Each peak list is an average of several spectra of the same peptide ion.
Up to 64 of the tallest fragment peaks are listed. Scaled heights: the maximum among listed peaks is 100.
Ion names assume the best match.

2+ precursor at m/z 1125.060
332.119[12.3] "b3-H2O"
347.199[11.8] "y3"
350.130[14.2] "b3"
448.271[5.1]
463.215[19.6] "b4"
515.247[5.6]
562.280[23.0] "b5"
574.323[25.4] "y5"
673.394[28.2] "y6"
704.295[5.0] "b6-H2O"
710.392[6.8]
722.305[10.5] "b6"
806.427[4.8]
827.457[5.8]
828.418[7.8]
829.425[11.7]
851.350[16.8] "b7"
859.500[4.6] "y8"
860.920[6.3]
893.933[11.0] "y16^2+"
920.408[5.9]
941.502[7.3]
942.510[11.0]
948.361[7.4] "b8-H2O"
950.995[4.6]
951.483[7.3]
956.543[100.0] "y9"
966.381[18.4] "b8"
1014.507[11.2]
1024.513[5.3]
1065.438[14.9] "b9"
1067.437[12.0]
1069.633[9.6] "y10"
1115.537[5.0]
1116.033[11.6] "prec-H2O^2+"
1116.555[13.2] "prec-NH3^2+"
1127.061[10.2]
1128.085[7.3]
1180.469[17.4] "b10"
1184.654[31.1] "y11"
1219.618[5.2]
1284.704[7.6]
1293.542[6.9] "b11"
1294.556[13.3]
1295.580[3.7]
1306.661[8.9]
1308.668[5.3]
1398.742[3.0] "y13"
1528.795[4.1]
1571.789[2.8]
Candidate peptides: {"DSFIVC(+57.02)EDVDLPSVVQVATR": "99%"}
Modified residues: carbamidomethylation on C6
Explained intensity: 68%
Cleavages seen: 13 of 19

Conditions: The analysed material came from Zea mays. The technique used to fragment the peptides was CID.